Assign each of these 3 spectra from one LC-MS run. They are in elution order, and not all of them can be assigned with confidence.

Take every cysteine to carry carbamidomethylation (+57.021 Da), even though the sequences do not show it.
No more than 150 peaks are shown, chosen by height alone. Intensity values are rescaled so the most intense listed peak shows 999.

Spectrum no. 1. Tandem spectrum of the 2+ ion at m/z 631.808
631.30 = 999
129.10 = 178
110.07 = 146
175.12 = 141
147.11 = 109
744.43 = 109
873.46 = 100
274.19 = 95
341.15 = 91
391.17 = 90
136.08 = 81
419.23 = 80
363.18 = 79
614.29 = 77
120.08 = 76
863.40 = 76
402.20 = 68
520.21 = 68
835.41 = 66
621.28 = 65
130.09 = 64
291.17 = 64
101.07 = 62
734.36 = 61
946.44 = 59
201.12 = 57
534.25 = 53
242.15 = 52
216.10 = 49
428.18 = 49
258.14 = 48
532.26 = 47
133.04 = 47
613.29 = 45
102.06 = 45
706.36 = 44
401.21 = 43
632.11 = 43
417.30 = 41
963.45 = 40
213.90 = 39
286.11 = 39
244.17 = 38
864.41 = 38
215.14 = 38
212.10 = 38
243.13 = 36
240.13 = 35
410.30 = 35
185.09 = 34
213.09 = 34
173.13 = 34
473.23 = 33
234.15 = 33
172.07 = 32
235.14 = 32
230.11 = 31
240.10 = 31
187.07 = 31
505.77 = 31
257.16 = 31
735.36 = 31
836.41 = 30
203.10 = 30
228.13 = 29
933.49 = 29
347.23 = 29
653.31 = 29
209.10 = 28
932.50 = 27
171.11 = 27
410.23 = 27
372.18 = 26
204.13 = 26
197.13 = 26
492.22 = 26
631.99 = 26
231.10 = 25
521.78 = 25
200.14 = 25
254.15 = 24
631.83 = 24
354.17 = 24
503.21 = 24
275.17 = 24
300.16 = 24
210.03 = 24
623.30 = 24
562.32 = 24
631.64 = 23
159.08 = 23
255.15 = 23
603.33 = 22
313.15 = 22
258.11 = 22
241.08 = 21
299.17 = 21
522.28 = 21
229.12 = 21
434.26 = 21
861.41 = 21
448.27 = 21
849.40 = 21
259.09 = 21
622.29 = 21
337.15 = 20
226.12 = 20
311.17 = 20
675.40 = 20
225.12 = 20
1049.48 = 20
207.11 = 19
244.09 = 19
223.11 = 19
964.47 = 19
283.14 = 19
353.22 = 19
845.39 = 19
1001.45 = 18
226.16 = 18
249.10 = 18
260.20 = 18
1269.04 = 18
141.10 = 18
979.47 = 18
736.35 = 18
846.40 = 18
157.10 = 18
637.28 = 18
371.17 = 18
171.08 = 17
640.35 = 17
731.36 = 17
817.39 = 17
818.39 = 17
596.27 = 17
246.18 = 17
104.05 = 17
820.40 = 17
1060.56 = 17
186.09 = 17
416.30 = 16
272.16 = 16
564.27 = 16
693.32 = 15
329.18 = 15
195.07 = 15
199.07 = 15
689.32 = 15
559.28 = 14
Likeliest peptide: ADIQEEETLSK [0.90]
Interpreted peaks: 147.11 [y1+] | 234.15 [y2+] | 347.23 [y3+] | 448.27 [y4+] | 706.36 [y6+] | 835.41 [y7+] | 963.45 [y8+] | 187.07 [b2+] | 300.16 [b3+] | 129.10 [y1-H2O+] | 130.09 [y1-NH3+] | 689.32 [y6-NH3+] | 817.39 [y7-H2O+] | 818.39 [y7-NH3+] | 946.44 [y8-NH3+] | 473.23 [y8-H2O++] | 159.08 [a2+] | 272.16 [a3+] | 623.30 [prec-NH3++] | 101.07 [imm(Q)] | 102.06 [imm(E)] | 836.41 [y7+ isotope]

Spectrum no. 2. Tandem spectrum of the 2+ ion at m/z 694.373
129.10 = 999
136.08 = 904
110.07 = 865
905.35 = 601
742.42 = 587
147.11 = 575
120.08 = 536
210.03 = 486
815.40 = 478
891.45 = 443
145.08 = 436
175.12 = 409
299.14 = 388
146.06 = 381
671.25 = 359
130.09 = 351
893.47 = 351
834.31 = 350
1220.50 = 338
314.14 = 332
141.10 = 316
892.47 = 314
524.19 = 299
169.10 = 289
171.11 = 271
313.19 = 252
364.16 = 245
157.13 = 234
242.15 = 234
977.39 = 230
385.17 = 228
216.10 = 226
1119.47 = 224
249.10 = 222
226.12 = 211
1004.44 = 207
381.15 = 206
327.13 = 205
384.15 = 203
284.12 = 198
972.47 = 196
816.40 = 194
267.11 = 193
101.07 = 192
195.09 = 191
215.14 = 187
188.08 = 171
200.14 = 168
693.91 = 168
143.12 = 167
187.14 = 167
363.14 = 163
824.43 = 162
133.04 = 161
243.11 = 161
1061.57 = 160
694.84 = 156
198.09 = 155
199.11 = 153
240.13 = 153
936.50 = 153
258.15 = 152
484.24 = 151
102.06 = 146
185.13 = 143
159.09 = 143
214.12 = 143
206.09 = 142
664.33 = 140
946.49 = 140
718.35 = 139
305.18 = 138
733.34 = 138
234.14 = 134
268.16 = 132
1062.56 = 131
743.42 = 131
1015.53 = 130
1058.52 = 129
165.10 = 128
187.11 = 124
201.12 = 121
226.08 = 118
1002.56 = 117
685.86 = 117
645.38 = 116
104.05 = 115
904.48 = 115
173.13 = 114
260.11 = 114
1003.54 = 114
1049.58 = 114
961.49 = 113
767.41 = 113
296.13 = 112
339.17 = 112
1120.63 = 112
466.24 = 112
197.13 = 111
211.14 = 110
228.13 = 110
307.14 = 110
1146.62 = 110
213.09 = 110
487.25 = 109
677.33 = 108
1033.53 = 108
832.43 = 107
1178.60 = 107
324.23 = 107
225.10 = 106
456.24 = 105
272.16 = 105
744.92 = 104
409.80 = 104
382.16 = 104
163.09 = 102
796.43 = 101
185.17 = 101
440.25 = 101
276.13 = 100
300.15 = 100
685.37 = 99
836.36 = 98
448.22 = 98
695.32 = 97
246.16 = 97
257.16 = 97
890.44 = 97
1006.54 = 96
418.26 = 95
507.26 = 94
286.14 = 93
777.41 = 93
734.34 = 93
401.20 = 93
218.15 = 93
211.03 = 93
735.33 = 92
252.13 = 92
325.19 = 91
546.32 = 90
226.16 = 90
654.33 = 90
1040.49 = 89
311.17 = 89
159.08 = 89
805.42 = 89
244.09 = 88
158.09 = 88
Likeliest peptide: QNLQVCVQIASK [0.85]; or something else [0.15]
Interpreted peaks: 147.11 [y1+] | 234.14 [y2+] | 305.18 [y3+] | 418.26 [y4+] | 805.42 [y7+] | 904.48 [y8+] | 243.11 [b2+] | 129.10 [y1-H2O+] | 130.09 [y1-NH3+] | 1015.53 [y9-NH3+] | 225.10 [b2-H2O+] | 226.08 [b2-NH3+] | 339.17 [b3-NH3+] | 101.07 [a1+] | 685.37 [prec-H2O++] | 685.86 [prec-NH3++] | 133.04 [imm(C(cam))]

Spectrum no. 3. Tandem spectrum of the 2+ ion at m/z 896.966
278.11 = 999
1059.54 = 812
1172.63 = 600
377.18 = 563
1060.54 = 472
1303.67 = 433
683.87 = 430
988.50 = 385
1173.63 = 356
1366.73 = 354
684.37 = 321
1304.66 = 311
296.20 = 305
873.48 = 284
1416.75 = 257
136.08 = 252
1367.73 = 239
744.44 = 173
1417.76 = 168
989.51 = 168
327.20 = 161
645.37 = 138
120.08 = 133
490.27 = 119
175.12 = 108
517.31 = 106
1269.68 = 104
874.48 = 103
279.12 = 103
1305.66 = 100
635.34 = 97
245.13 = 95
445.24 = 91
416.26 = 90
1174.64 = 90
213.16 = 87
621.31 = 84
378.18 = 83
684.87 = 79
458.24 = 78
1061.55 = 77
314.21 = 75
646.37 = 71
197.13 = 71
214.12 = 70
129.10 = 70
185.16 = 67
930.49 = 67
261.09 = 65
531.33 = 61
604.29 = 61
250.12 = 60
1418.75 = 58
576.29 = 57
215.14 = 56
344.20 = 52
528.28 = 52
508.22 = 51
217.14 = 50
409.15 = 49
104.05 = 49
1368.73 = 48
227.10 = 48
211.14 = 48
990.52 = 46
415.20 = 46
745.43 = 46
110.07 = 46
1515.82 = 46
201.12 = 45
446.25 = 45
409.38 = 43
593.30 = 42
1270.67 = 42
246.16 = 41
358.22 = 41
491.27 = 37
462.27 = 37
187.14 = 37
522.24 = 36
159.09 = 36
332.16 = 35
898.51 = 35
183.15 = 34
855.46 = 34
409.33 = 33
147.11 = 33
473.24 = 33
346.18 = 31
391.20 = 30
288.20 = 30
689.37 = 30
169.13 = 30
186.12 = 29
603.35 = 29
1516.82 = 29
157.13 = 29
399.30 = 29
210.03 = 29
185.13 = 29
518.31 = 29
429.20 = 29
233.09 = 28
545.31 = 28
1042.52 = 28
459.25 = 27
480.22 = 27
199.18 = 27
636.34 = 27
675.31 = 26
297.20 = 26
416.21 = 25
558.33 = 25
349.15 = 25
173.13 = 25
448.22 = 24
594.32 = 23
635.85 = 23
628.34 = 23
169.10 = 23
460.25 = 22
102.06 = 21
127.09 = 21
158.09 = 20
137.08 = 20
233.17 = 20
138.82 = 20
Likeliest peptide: not identified

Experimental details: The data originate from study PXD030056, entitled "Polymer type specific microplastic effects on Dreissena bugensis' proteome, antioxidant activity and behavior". The material is from Dreissena rostriformis bugensis. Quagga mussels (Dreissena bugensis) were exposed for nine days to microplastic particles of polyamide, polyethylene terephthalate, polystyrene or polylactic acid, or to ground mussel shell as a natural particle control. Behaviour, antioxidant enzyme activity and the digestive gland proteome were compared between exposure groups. Experimental condition: material: digestive gland. Digestion protease: trypsin. Acquired on Q Exactive HF-X.